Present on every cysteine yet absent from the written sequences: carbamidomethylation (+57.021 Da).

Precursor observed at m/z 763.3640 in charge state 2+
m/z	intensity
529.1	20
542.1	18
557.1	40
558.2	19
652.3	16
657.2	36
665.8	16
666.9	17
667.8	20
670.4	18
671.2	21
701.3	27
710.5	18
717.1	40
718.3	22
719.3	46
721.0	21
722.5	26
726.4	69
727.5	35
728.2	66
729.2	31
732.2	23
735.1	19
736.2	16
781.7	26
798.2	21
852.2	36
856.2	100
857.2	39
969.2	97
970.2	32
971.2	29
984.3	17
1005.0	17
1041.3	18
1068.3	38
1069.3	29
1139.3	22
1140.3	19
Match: TGDIAVIQADGYM(+15.99)R
Chance of being right: 0.99
PTMs: oxidation on M13
Monoisotopic mass: 1524.7242 Da
Precursor error: -7.1 ppm
Share of listed intensity explained: 56%
Cleavages seen: 8 of 13
Source protein: Long-chain-fatty-acid--CoA ligase (fadD-I, Q88EB7)
Residues: 437-450
Organism: Pseudomonas putida
Precursor neutral mass: 1524.713 Da
Marked peaks:
y4	542.1
y5 +D	657.2
y6 +A	728.2
y7 +Q	856.2
y8 +I	969.2
y9 +V	1068.3
y10 +A	1139.3
b6	557.1
b7 +I	670.4
b8 +Q	798.2
b10 +AD	984.3
b11 +G	1041.3
b7-H2O	652.3
a6	529.1
b6 isotope	558.2
y6 isotope	729.2
y7 isotope	857.2
y8 isotope	970.2
y9 isotope	1069.3
y10 isotope	1140.3

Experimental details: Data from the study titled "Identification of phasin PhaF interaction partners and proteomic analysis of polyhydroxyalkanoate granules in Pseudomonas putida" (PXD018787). Source species: Pseudomonas putida KT2440. Pull-down eluates or isolated PHA granules run briefly on SDS-PAGE, two gel slices trypsin-digested; nanoLC on Acclaim PepMap C18 (110 min gradient), LTQ-Orbitrap Velos positive mode, top-15 CID. Conditions of this sample: strain: KT2440; material: PHA granules; medium: M63 nitrogen-limited minimal medium with 15 mM sodium octanoate; time: 24 hours; extract: glycerol gradient granule isolation. Digestion was done with trypsin. Instrument = LTQ Orbitrap Velos; fragmentation = CID. Fragments were measured at unit resolution, so match them within 0.5 m/z.